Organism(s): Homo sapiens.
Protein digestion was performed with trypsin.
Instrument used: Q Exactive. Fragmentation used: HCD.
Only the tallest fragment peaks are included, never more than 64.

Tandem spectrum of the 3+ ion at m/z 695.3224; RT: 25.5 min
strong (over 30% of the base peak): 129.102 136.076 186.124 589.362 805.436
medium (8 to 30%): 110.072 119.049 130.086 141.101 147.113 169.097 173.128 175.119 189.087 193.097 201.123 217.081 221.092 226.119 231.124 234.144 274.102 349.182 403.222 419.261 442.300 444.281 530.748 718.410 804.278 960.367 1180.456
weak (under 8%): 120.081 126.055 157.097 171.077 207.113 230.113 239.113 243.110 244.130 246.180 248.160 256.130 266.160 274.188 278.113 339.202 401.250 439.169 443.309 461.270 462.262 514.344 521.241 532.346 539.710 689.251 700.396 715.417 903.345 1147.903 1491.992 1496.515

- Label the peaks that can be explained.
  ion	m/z
y1 +K	147.113
y2 +S	234.144
y3 +K(+57.02)	419.261
y4 +L	532.346
y5 +G	589.362
y6 +E	718.410
y7 +S	805.436
y7++	403.222
b6	689.251
b7 +D	804.278
b8 +V	903.345
b9 +G	960.367
b11 +YG	1180.456
y1-H2O	129.102
y1-NH3	130.086
y3-H2O	401.250
y6-H2O	700.396
internal VG	157.097
internal SE-CO	189.087
internal GY-CO	193.097
internal SE	217.081
internal GY	221.092
internal GVS-H2O	226.119
internal GVS	244.130
internal SEG	274.102
internal GYG	278.113
imm H	110.072
imm Y	136.076

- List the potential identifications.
  DGSYHEDVGYGVSEGLK(+57.02)SK 90%

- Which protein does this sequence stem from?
  DNA repair protein RAD52 homolog (RAD52, P43351), residues 117 to 135.

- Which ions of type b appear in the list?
  b6, b7, b8, b9 and b11.

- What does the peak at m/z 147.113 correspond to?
  m/z 147.113 = y1; the last residue (K), charge 1+.

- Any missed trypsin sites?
  None present.